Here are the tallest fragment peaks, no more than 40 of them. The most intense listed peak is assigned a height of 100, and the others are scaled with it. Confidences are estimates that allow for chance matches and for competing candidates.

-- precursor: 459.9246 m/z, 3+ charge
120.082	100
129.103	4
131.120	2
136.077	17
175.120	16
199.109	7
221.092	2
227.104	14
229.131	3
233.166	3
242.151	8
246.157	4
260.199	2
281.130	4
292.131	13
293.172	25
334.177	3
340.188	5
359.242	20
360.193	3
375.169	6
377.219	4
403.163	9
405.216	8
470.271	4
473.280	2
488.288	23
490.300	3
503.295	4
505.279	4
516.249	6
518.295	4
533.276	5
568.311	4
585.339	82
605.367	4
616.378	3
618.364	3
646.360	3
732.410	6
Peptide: LQAGYLFPEIAR
Confidence: 0.99
PTMs: none | Molecular formula: C65H100N16O17 | Monoisotopic mass: 1376.7452 Da | Error: +4.9 ppm | Share of listed intensity explained: 87% | Bonds covered: 8 of 11 | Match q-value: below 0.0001 | Protein match: LL-diaminopimelate aminotransferase, chloroplastic (DAP, Q93ZN9) | Species: Arabidopsis thaliana | Stretches of unproven order: L1-Q2, A3-Y5
Peak labels: [(120.082, "imm F"), (585.339, "y5"), (293.172, "y5++"), (488.288, "y4"), (359.242, "y3"), (136.077, "imm Y"), (175.120, "y1"), (227.104, "internal PE"), (292.131, "internal AGY"), (242.151, "b2"), (405.216, "internal AGYL"), (199.109, "internal PE-CO"), (732.410, "y6"), (516.249, "b5-NH3"), (533.276, "b5"), (340.188, "internal PEI"), (246.157, "y2"), (470.271, "y4-H2O"), (568.311, "y5-NH3"), (505.279, "a5"), (229.131, "y2-NH3"), (334.177, "internal GYL"), (618.364, "a6"), (646.360, "b6"), (221.092, "internal GY")]

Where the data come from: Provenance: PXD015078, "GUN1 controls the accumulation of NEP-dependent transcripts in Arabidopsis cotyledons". Taxonomy: Arabidopsis thaliana. Experimental condition: strain: Col-0; genotype: wild type; material: seedlings (cotyledons); treatment: lincomycin; time: 6 days after sowing; extract: soluble protein fraction. Digestion of the proteins employed trypsin. Run on Q Exactive.